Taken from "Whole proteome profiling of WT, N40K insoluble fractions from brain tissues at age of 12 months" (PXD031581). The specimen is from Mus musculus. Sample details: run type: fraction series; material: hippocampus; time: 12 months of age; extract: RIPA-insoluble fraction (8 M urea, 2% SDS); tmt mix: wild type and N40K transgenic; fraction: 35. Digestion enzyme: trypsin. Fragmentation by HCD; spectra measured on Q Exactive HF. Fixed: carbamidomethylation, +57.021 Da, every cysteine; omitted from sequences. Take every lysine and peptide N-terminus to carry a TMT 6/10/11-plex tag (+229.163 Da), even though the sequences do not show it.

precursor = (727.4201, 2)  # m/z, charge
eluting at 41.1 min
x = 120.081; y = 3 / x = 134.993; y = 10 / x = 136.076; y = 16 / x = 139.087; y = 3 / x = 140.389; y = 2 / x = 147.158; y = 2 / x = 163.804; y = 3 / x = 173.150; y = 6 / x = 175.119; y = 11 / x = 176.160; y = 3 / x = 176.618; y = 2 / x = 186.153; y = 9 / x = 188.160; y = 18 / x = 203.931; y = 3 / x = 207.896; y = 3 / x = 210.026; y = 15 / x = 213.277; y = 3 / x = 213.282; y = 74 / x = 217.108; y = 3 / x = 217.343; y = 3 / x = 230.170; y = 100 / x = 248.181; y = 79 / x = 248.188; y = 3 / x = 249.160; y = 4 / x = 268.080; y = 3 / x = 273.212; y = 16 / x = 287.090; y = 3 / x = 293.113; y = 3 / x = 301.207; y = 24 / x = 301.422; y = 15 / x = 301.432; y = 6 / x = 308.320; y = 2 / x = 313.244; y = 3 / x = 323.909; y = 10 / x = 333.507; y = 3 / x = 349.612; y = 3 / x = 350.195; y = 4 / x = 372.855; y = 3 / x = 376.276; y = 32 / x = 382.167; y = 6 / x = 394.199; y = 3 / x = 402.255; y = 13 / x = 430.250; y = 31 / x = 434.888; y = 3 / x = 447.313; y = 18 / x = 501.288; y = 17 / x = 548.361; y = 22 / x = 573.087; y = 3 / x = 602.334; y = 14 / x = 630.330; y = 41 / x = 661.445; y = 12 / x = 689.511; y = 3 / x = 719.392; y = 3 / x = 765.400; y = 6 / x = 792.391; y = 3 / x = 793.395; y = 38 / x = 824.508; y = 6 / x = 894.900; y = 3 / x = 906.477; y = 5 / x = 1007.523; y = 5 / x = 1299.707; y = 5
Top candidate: AEAEYITAK
Assignment confidence: 99%
Modifications: only the fixed ones
Chemical formula: C60[13C]8H110N12[15N]2O20
Monoisotopic mass: 1452.8230 Da
Precursor error: +1.8 ppm
Intensity explained: 54%
Bond coverage: 8 of 8
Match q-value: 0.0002
Protein match: RAB6-interacting golgin (Gorab, Q8BRM2)
Organism: Mus musculus
Order taken from the database: none
Assignments: 230.170 = tag ion, 630.330 = b4, 793.395 = b5, 376.276 = y1, 430.250 = b2, 301.207 = b1, 548.361 = y3, 447.313 = y2, 501.288 = b3, 273.212 = a1, 136.076 = imm(Y), 602.334 = a4, 402.255 = a2, 661.445 = y4, 765.400 = a5, 824.508 = y5, 906.477 = b6, 1007.523 = b7